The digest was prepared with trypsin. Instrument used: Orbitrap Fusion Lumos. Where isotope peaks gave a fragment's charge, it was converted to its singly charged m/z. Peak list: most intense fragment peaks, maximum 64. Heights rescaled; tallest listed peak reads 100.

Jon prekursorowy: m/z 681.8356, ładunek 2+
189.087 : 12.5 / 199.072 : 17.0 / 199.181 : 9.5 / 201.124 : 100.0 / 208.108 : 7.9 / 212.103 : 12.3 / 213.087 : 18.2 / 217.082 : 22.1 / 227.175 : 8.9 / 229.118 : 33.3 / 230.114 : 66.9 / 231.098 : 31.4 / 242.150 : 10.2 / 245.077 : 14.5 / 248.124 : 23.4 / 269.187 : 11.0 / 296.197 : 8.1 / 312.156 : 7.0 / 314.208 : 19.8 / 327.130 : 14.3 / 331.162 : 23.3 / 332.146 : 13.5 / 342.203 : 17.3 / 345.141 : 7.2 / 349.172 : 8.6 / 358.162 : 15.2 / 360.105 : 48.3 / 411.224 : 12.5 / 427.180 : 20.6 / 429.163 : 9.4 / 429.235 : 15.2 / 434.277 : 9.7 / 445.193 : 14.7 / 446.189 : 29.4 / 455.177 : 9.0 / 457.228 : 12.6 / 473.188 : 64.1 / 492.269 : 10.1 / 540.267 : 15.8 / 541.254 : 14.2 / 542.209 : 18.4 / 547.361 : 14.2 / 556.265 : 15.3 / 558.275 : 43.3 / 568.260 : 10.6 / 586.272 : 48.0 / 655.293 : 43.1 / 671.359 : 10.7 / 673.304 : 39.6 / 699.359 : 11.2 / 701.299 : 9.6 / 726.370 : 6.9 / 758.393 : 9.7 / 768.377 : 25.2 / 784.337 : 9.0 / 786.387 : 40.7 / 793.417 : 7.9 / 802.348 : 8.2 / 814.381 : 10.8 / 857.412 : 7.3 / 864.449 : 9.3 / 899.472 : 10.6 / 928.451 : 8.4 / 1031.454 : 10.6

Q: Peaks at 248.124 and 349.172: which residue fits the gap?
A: Measured gap 101.048 versus residue mass 101.048: a match to threonine (T).

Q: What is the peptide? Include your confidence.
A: SLIDEDLLDTQT
P(correct): 99%

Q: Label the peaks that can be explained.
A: 248.124 is y_2 +QT, 349.172 is y_3 +T, 201.124 is b_2 +SL, 314.208 is b_3 +I, 429.235 is b_4 +D, 558.275 is b_5 +E, 673.304 is b_6 +D, 786.387 is b_7 +L, 899.472 is b_8 +L, 230.114 is y_2-H2O, 231.098 is y_2-NH3, 331.162 is y_3-H2O, 332.146 is y_3-NH3, 446.189 is y_4-H2O, 1031.454 is y_9-H2O, 296.197 is b_3-H2O, 411.224 is b_4-H2O, 540.267 is b_5-H2O, 655.293 is b_6-H2O, 768.377 is b_7-H2O, 758.393 is a_7, 189.087 is int. DT-CO, 199.072 is int. DT-H2O, 199.181 is int. LI-CO, 217.082 is int. DT, 227.175 is int. LI, 229.118 is int. ID, 245.077 is int. DE, 327.130 is int. DTQ-H2O, 342.203 is int. LID, 345.141 is int. DTQ, 358.162 is int. IDE, 360.105 is int. DED, 457.228 is int. DLLD, 473.188 is int. IDED

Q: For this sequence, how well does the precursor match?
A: theoretical_mz=681.8354; error=+0.3 ppm.